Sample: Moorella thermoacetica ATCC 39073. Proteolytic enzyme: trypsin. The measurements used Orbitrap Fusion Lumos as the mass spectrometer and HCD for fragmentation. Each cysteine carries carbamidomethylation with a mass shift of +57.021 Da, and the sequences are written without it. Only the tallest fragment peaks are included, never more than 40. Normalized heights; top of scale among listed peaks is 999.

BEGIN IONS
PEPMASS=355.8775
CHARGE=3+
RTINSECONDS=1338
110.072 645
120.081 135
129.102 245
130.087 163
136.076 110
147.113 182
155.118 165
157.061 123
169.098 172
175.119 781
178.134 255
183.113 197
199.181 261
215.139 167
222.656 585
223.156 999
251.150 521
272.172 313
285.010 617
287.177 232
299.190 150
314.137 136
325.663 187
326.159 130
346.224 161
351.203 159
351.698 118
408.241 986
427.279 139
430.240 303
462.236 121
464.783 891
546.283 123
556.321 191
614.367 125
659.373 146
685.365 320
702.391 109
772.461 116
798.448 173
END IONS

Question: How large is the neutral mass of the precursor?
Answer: 1064.611 Da; that is (m/z − 1.00728) times 3.

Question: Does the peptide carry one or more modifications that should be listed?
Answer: Nope.

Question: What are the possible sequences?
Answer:
1) HILEELRR, confident, 99%

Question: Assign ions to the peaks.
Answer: {"175.12": "y1", "222.66": "y3^2", "287.18": "y4^2", "702.39": "y5", "351.70": "y5^2", "408.24": "y6^2", "464.78": "y7^2", "251.15": "b2", "427.28": "y3-17", "556.32": "y4-17", "685.37": "y5-17", "798.45": "y6-17", "346.22": "b3-18", "223.16": "a2", "110.07": "H immonium"}

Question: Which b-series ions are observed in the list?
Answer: b2.

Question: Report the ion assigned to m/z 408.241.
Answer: The peak at m/z 408.241 is assigned to y6^2, which represents the last 6 residues (LEELRR), charge 2+.